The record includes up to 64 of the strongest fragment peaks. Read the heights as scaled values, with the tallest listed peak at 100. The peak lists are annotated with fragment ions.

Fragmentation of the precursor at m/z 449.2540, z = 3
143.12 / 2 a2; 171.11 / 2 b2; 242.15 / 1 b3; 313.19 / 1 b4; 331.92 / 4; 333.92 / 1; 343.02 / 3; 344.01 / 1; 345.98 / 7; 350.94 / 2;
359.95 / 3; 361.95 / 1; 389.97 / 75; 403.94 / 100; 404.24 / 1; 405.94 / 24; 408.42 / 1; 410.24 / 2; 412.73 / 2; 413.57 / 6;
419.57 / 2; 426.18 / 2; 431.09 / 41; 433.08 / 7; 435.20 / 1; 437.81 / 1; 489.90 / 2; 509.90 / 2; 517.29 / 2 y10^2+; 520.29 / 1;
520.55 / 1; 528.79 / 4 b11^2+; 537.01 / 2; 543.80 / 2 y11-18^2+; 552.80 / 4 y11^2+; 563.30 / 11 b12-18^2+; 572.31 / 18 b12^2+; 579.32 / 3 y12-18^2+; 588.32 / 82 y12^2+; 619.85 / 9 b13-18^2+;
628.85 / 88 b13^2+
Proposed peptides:
1. AVAASKERSGVSLA	fairly high
Chemical formula: C56H100N18O20; Calculated monoisotopic mass: 1344.7361 Da; Share of listed intensity explained: 44%; Backbone bonds with an ion: 6 of 13; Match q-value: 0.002; Residues the ladder does not order: A1-V2, S5-V11

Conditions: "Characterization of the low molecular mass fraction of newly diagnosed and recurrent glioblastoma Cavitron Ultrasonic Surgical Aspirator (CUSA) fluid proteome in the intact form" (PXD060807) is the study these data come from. Taxon: Homo sapiens. Pilot peptidomic study of the low molecular mass (<10 kDa) fraction of ultrasonic surgical aspirator (CUSA) fluid from newly diagnosed and recurrent glioblastoma. Fluid was pooled by tumor state and collection zone: tumor core, the 5-ALA fluorescent periphery and the non-fluorescent periphery. Each of the six pools was analysed intact by LC-MS in technical triplicate. CUSA fluid centrifuged and pooled; 50 µg protein diluted in 0.1% formic acid and filtered through a 10 kDa FASP device; filtrate lyophilized and analysed undigested by nanoLC C18, Orbitrap Elite positive ESI, top-20 CID DDA. The sample: material: CUSA fluid from 5-ALA negative periphery; clinical group: newly diagnosed glioblastoma; extract: <10 kDa filtrate, intact peptides (FASP); pooling: pooled across patients. No protease was added before measurement. Tandem mass spectra were obtained on LTQ Orbitrap Elite.